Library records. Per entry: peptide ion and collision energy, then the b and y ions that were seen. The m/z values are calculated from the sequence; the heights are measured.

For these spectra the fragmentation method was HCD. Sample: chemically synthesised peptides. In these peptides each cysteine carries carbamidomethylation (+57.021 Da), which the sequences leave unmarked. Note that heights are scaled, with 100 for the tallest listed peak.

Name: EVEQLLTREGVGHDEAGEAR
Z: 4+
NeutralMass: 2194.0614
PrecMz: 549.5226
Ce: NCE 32
MZ: [175.119, 229.118, 246.156, 432.220, 442.696, 461.552, 471.207, 486.219, 495.234, 503.257, 520.741, 532.929, 549.793, 570.624, 607.631, 613.310, 632.300, 650.645, 656.324, 689.347, 691.824, 742.348, 747.327, 798.890, 855.432, 919.461, 941.407]
rel_int: [7, 12, 38, 17, 19, 11, 18, 2, 65, 28, 4, 100, 21, 87, 77, 30, 28, 71, 60, 4, 4, 21, 49, 26, 19, 4, 6]
ann: ["y1", "b2", "y2", "y4", "y8++", "y13+++", "y9++", "b4", "y14+++", "y5", "y10++", "y15+++", "b9++", "y16+++", "b17+++", "y17+++", "y6", "b18+++", "y18+++", "y19+++", "y13++", "y14++", "y7", "y15++", "y16++", "y17++", "y9"]

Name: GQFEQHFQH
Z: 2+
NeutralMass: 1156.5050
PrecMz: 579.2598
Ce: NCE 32
MZ: [156.077, 186.087, 284.135, 284.635, 333.156, 348.664, 413.186, 431.204, 437.696, 462.198, 486.720, 550.749, 568.263, 590.257, 696.321, 727.316, 825.364, 874.384, 972.432, 1002.443]
rel_int: [100, 97, 12, 1, 17, 2, 24, 34, 1, 6, 43, 2, 40, 2, 16, 9, 28, 11, 51, 11]
ann: ["y1", "b2", "y2", "y4++", "b3", "y5++", "y6++", "y3", "b7++", "b4", "y7++", "y8++", "y4", "b5", "y5", "b6", "y6", "b7", "y7", "b8"]

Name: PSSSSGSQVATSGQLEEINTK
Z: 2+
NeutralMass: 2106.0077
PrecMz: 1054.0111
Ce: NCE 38
MZ: [147.113, 185.092, 248.160, 272.124, 359.156, 362.203, 475.287, 590.242, 604.330, 718.300, 733.373, 817.369, 846.457, 1118.569, 1219.616, 1290.654]
rel_int: [34, 44, 71, 17, 18, 100, 58, 14, 55, 37, 37, 43, 23, 15, 26, 33]
ann: ["y1", "b2", "y2", "b3", "b4", "y3", "y4", "b7", "y5", "b8", "y6", "b9", "y7", "y10", "y11", "y12"]

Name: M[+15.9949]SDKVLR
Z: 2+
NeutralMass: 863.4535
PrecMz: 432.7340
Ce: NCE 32
MZ: [175.119, 258.187, 288.203, 359.216, 387.271, 515.366, 630.393, 717.425]
rel_int: [100, 11, 48, 44, 72, 49, 57, 41]
ann: ["y1", "y4++", "y2", "y6++", "y3", "y4", "y5", "y6"]

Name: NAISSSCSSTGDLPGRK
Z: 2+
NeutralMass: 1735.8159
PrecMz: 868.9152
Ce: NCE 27
MZ: [186.087, 299.171, 386.203, 457.288, 570.372, 676.317, 685.399, 719.833, 742.421, 776.375, 811.894, 843.468, 930.500, 1017.532, 1167.458, 1177.563, 1264.595, 1280.542, 1351.627, 1434.617, 1438.659, 1551.743]
rel_int: [47, 64, 14, 61, 50, 7, 5, 46, 14, 50, 17, 13, 17, 20, 14, 25, 24, 9, 39, 5, 100, 10]
ann: ["b2", "b3", "b4", "y4", "y5", "y13++", "y6", "y14++", "y7", "y15++", "y16++", "y8", "y9", "y10", "b12", "y11", "y12", "b13", "y13", "b15", "y14", "y15"]

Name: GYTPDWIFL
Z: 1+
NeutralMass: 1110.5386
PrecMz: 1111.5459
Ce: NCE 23
MZ: [279.170, 322.140, 578.334, 720.299, 790.413, 833.383, 891.461, 980.451]
rel_int: [3, 3, 4, 36, 72, 100, 15, 46]
ann: ["y2", "b3", "y4", "b6", "y6", "b7", "y7", "b8"]